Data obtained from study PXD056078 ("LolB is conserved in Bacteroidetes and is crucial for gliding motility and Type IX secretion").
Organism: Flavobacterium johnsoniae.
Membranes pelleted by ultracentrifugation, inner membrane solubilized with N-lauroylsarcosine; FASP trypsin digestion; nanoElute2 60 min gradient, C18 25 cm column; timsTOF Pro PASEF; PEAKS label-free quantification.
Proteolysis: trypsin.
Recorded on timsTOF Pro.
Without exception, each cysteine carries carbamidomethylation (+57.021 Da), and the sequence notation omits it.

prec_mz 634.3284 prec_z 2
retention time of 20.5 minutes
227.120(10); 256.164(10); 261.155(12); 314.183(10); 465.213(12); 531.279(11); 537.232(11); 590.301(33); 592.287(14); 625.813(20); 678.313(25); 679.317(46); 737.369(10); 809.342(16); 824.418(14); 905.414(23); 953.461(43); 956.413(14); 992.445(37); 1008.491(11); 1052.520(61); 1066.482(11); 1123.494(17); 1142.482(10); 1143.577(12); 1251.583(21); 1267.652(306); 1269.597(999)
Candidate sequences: {"SKVESFSIENK": "90%"}
PTMs: none
Molecular formula: C55H90N14O20
Calculated monoisotopic mass: 1266.6456 Da
Matched intensity: 26%
Bond coverage: 5 of 10
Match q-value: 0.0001
Species: Flavobacterium johnsoniae
Residues whose order the peaks leave open: S1-K2, F6-E9, N10-K11
Fragment assignments:
- 261.155: y2+
- 531.279: b5+
- 625.813: parent-NH3++
- 737.369: y6+
- 824.418: y7+
- 953.461: y8+
- 1052.520: y9+
- 1267.652: parent+
Looks chimeric with: KGQFMSPESMK (2+, m/z 635.30): b3+ 314.183, b5+ 592.287, y6+ 678.313, b8+ 905.414, b9+ 992.445, b10+ 1123.494